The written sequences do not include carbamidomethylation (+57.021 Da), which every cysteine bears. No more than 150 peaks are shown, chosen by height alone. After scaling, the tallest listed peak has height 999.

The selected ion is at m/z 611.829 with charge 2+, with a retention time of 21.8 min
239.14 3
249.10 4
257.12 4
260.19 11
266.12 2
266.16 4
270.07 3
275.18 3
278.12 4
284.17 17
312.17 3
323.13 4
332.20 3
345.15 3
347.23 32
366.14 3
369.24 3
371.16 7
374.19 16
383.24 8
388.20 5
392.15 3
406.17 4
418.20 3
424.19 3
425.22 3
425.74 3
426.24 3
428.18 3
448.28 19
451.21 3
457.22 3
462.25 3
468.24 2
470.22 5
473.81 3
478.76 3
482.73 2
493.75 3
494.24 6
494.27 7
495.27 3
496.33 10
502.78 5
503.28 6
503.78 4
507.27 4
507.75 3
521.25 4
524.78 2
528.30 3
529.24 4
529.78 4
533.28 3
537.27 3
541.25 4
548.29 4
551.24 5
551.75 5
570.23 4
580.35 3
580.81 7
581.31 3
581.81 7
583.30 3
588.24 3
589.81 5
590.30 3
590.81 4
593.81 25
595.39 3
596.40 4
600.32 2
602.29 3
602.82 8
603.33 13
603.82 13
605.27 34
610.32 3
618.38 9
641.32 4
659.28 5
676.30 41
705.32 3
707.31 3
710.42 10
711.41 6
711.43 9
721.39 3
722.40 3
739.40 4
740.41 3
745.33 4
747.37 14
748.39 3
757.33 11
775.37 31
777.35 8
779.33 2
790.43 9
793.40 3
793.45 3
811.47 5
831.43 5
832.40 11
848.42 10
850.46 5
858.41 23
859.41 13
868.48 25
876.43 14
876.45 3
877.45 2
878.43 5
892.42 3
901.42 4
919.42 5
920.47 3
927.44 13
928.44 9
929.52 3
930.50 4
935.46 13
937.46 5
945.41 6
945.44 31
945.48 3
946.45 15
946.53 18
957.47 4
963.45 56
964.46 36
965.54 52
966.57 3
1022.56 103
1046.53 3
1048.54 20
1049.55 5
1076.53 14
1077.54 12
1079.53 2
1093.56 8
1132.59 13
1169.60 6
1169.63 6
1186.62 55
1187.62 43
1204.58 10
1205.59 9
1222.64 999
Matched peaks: 260.19 y2, 347.23 y3, 448.28 y4, 588.24 b5-NH3, 602.82 precursor-H2O++, 605.27 b5, 618.38 y6, 659.28 b6-NH3, 676.30 b6, 775.37 b7, 790.43 y8, 848.42 a8, 858.41 b8-H2O, 859.41 b8-H2O isotope, 876.43 b8, 935.46 a9, 945.44 b9-H2O, 946.45 b9-H2O isotope, 946.53 y9, 963.45 b9, 964.46 b9 isotope, 1048.54 a10, 1049.55 a10 isotope, 1076.53 b10, 1077.54 b10 isotope, 1222.64 precursor
Match: FERGDAVTSLK
Certainty: 90%
Modifications: none
Likely interfering peptide: AQGPGTDVLVHK, 2+, precursor 611.33. Ions: 284.17 y2, 383.24 y3, 496.33 y4, 595.39 y5, 710.42 y6, 811.47 y7, 868.48 y8, 965.54 y9, 1022.56 y10

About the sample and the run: Organism of origin: Caulobacter vibrioides NA1000. Recorded for this sample: strain: NA1000; material: whole cells. Protein cleavage by trypsin. Acquisition instrument: timsTOF Pro.